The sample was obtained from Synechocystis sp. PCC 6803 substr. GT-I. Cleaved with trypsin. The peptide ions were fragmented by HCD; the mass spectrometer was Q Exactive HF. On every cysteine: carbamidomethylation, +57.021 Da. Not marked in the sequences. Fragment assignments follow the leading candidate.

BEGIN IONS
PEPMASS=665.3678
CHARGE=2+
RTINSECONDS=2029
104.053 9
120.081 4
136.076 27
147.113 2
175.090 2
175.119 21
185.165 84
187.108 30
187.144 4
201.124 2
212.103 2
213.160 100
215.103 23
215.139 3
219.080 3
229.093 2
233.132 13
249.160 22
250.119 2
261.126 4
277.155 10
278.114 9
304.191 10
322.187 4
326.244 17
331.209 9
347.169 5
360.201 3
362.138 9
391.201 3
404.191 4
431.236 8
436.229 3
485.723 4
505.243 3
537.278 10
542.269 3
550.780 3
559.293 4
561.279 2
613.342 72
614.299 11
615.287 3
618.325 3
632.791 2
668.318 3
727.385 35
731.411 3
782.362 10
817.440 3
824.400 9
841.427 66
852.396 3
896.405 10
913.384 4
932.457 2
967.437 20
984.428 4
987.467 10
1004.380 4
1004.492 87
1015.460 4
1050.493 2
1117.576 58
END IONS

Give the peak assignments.
175.119 [y1 +R]; 331.209 [y3 +GV]; 613.342 [y6 +PNA]; 727.385 [y7 +N]; 841.427 [y8 +N]; 1004.492 [y9 +Y]; 1117.576 [y10 +I]; 559.293 [y10 2+]; 213.160 [b2 +LV]; 326.244 [b3 +I]; 824.400 [y8-NH3]; 987.467 [y9-NH3]; 550.780 [y10-NH3 2+]; 185.165 [a2]; 212.103 [NP internal]; 229.093 [NN internal]; 249.160 [IY-CO internal]; 250.119 [YN-CO internal]; 277.155 [IY internal]; 278.114 [YN internal]; 391.201 [IYN internal]; 505.243 [IYNN internal]; 136.076 [immonium Y]

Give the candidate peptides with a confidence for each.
{"LVIYNNPNAGVR": "99%"}

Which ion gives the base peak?
m/z 213.160 is labelled b2, which refers to the first 2 residues (LV), charge 1+.

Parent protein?
Phosphoribosylglycinamide formyltransferase (purN, Q55172), residues 60 to 71.

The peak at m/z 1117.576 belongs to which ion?
The ion at m/z 1117.576 is y10, corresponding to the last 10 residues (IYNNPNAGVR), charge 1+.